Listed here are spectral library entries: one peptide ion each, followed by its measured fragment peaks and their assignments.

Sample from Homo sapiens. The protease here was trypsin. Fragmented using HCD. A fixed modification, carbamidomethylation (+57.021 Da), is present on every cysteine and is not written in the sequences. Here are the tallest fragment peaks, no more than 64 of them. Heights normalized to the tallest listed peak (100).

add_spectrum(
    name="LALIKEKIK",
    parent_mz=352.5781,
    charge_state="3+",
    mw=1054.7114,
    masses=[110.072,120.081,129.102,130.086,136.076,147.113,157.134,158.092,175.119,185.129,185.165,188.143,199.181,227.175,232.141,237.134,240.134,242.186,246.156,249.134,258.144,260.197,295.010,298.213,305.990,323.218,334.176,335.209,343.173,347.167,360.199,370.754,371.166,371.222,379.760,384.773,386.239,388.292,389.769,404.228,415.254,422.259,427.296,436.303,455.781,462.817,465.247,471.824,481.312,499.323,517.335,555.349,584.390,594.399,612.407,627.420,628.407,645.429,683.448,740.494,758.513,778.515,796.531,814.543],
    heights=[5,25,65,20,10,24,60,5,16,35,14,2,33,5,9,4,9,13,14,5,4,15,6,3,5,12,19,10,9,7,10,7,5,8,30,5,6,7,4,3,21,11,8,37,4,23,5,100,11,20,27,5,5,5,5,10,6,68,6,4,33,4,14,6],
    assignment=["","","y(1)-H2O","y(1)-NH3","","y(1)","a(2)","","","b(2)","","","LI-CO internal","LI internal","","","KE-H2O internal","y(2)-H2O","","","KE internal","y(2)","","b(3)","","y(5)^2+","","","","","","y(6)-H2O^2+","","","y(6)^2+","","KEK internal","y(3)","","","","","y(7)-H2O^2+","y(7)^2+","","y(8)-H2O^2+","","y(8)^2+","","y(4)-H2O","y(4)","","","","","y(5)-H2O","y(5)-NH3","y(5)","","","y(6)","b(7)-H2O","b(7)",""]
)
Posterior probability: 0.99

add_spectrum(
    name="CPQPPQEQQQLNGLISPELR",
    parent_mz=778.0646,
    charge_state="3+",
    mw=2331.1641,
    masses=[101.072,107.155,120.082,129.067,129.103,156.078,175.120,183.150,186.125,201.125,211.146,215.142,226.119,240.100,242.152,277.120,284.126,288.204,371.139,386.151,454.306,514.301,542.135,561.303,601.333,636.813,708.318,710.347,714.420,809.420,838.351,846.430,884.516,921.471,922.494,965.406,998.561,1019.499,1840.935],
    heights=[17,13,55,13,23,17,65,54,21,14,29,14,17,22,12,20,12,18,12,66,20,26,15,19,100,77,25,22,80,16,14,21,19,16,17,14,46,18,19],
    assignment=["immonium Q","","","","","","y(1)","","","IS internal","","","PQ internal","","QL internal","","","y(2)","","b(3)","","y(4)","","","y(5)","","b(6)","","y(6)","","","","y(8)","","","b(8)","y(9)","",""]
)
Posterior probability: 0.99